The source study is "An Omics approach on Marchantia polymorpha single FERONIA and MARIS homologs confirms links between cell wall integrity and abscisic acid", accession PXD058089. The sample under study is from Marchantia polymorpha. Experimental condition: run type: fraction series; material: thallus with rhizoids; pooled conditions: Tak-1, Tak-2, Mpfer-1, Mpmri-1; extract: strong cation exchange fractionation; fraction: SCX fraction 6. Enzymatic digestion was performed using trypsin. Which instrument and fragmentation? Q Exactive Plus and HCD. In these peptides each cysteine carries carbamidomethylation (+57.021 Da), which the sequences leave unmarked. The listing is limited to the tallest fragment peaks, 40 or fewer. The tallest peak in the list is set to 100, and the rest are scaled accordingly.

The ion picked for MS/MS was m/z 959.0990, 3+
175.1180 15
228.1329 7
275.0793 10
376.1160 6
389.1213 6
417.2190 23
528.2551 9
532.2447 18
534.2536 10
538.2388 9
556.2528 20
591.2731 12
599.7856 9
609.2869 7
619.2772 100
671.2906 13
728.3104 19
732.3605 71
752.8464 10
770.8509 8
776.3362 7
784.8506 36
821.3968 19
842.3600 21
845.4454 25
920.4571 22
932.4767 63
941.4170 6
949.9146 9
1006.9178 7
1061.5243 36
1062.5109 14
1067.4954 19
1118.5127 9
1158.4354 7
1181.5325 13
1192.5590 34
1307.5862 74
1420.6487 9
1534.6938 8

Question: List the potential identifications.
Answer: VAM[Oxidation]THPPAVM[Oxidation]NCNIDMESLISDQNR
Posterior probability: 99%
Next best: none

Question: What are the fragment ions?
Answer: 175.1180: y1, 228.1329: int. NI, 275.0793: int. NC, 376.1160: int. DME, 389.1213: int. NCN, 417.2190: y3, 528.2551: a5, 532.2447: y4, 534.2536: b10 2+, 538.2388: b5-H2O, 556.2528: b5, 591.2731: b11 2+, 619.2772: y5, 671.2906: b12 2+, 728.3104: b13 2+, 732.3605: y6, 776.3362: b14-NH3 2+, 784.8506: b14 2+, 821.3968: b8, 842.3600: b15 2+, 845.4454: y7, 920.4571: b9, 932.4767: y8, 1006.9178: b18-H2O 2+, 1061.5243: y9, 1067.4954: b10, 1181.5325: b11, 1192.5590: y10, 1307.5862: y11